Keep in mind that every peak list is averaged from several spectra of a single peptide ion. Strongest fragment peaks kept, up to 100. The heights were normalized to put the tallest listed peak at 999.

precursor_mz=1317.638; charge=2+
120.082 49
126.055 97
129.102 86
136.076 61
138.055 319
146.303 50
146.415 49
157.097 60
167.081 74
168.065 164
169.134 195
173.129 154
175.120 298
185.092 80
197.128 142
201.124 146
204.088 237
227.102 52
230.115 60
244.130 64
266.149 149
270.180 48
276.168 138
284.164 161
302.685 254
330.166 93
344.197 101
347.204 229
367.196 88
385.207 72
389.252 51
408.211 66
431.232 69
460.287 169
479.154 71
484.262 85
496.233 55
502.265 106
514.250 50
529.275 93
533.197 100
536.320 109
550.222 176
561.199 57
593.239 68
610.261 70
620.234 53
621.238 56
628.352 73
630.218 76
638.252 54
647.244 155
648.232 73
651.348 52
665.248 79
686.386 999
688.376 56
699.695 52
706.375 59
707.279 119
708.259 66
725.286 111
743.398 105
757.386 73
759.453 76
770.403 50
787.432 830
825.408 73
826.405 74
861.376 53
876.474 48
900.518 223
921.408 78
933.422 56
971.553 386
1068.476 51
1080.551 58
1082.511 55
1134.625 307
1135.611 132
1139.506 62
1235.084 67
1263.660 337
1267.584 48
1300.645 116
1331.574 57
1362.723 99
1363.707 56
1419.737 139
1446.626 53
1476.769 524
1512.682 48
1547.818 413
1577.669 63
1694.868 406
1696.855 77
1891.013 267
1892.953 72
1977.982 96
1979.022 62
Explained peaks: [(175.12, "y1"), (276.17, "y2"), (347.20, "y3"), (460.29, "y4"), (686.39, "y6"), (787.43, "y7"), (900.52, "y8"), (971.55, "y9"), (1134.63, "y10"), (1263.66, "y11"), (1362.72, "y12"), (1419.74, "y13"), (1476.77, "y14"), (1547.82, "y15"), (1694.87, "y16"), (1891.01, "y18"), (770.40, "y7-NH3"), (129.10, "int(GV-CO)"), (157.10, "int(GV)"), (167.08, "int(SP-H2O)"), (169.13, "int(PV-CO)"), (185.09, "int(SP)"), (197.13, "int(PV)"), (227.10, "int(PE)"), (266.15, "int(SPV-H2O)"), (284.16, "int(SPV)"), (344.20, "int(PVF)"), (431.23, "int(SPVF)"), (529.28, "int(PVFAGG)"), (120.08, "imm F"), (136.08, "imm Y"), (1135.61, "y10 M+1"), (1363.71, "y12 M+1")]
Peptide: DHDTGV[Dioxidation]SPVFAGGVEYAITPEIATR
Chance of being right: 99%
Modifications: dioxidation on V6
Molecular formula: C115H176N30O41
Calculated mass: 2633.2609 Da

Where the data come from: Source species: Escherichia coli. Fragmentation | HCD.